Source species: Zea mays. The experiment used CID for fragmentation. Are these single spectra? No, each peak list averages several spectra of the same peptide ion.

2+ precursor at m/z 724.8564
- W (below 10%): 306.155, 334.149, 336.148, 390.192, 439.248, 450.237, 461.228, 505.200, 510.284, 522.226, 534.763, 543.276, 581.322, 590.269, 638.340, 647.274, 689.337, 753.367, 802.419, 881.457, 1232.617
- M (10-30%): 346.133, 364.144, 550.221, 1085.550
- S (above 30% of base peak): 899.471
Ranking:
1) DTFWPIVEAAGDK, probability 0.99
Backbone bonds with an ion: 8 of 12
Order not shown by the fragments: D1-T2, A10-K13
Matched peaks: y9 at 899.471; b3-H2O at 346.133; b4 at 550.221; b3 at 364.144; y10 at 1085.550; y7 at 689.337; y10++ at 543.276; y8 at 802.419; y9++ at 450.237; a4 at 522.226; y6 at 590.269; int. FW at 334.149; y5 at 461.228; int. FW-CO at 306.155; y10-NH3++ at 534.763; int. PIVEAA at 581.322; y4 at 390.192; y9-H2O at 881.457; b5 at 647.274; int. PIVEA at 510.284; y11 at 1232.617; a3 at 336.148; int. PIVE at 439.248